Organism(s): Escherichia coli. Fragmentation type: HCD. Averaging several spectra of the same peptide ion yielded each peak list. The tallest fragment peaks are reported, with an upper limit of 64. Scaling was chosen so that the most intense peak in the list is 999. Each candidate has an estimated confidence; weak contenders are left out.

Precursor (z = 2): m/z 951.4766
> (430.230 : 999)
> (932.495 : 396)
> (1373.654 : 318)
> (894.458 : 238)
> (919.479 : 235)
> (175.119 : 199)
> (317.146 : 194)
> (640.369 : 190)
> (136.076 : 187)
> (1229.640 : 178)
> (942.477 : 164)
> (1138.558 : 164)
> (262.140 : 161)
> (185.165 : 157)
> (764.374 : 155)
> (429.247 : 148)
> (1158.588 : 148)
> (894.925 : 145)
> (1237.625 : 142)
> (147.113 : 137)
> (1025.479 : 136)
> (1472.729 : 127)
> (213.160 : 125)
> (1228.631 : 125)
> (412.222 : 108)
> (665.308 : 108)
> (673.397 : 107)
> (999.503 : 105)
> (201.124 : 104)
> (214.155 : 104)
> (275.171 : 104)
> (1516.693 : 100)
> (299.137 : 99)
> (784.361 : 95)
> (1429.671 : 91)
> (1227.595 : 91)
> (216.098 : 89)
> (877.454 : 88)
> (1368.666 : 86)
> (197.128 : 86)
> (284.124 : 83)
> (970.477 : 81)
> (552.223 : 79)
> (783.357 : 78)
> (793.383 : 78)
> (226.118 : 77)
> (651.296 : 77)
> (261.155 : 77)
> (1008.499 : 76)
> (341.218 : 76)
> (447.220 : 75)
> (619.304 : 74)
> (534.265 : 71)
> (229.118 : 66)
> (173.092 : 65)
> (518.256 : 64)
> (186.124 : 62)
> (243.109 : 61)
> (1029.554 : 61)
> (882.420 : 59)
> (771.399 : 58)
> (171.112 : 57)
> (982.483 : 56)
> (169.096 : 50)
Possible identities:
1. TSQLVSQIC(+57.02)NMPIPAN(+0.98)K, 95%
Mods: carbamidomethylation on C9 and deamidation on N16
Theoretical neutral mass: 1900.9387 Da
Explained intensity: 34%
Protein match: 2-isopropylmalate synthase (leuA, P09151)
Protein positions: 269-285
Organism: Escherichia coli
Peak assignments:
147.113 y1
262.140 y2
640.369 y6
771.399 y7
1373.654 y12
317.146 b3
430.230 b4
1472.729 b13
299.137 b3-H2O
412.222 b4-H2O
999.503 b9-H2O
942.477 precursor-H2O++
284.124 int(PAN(+0.98))
341.218 int(QLV)